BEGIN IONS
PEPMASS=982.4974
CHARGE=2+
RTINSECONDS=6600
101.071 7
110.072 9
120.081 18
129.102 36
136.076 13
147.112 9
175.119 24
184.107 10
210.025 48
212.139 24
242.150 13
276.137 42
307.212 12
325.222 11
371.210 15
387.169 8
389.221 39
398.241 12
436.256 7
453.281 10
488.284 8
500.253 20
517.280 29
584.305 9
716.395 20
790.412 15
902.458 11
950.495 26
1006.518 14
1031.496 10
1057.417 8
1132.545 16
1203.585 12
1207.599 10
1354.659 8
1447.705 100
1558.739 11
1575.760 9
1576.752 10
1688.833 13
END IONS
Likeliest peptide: M(ox)KLQPFATEADVEEALR (high, 99%)
Formula: C85H138N22O29S
Monoisotopic mass: 1962.9721 Da
Mass error: +4.2 ppm
Share of listed intensity explained: 68%
Cleavages seen: 10 of 16
Protein: DNA replication licensing factor MCM5 (MCM5, P33992)
Protein positions: 626-642
Order not shown by the fragments: M1-K2, P5-F6, A10-D11, V12-E13, E14-L16
Fragment matches: y1 175.119, y4 488.284, y6 716.395, y8 902.458, y9 1031.496, y10 1132.545, y11 1203.585, y13 1447.705, y14 1575.760, y15 1688.833, b2 276.137, b3 389.221, b4 517.280, y14-NH3 1558.739, b2-CH4SO 212.139, b3-CH4SO 325.222, b3-H2O 371.210, b4-CH4SO 453.281, b4-NH3 500.253, p-CH4SO^2 950.495, internal LQ 242.150, Q immonium 101.071, F immonium 120.081, y14+i 1576.752

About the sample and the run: The biological source of the sample is Homo sapiens. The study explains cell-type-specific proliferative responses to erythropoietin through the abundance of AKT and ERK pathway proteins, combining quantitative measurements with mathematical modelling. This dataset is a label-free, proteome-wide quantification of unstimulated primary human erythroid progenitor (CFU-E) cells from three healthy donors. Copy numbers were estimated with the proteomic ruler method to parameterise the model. Sample details: strain: primary erythroid progenitor (CFU-E) cells; material: whole cell lysate; clinical group: healthy donor; treatment: unstimulated, growth factor deprived; method: label-free LC-MS/MS, Q Exactive. Proteolysis was carried out with trypsin. Fragmentation was done with HCD.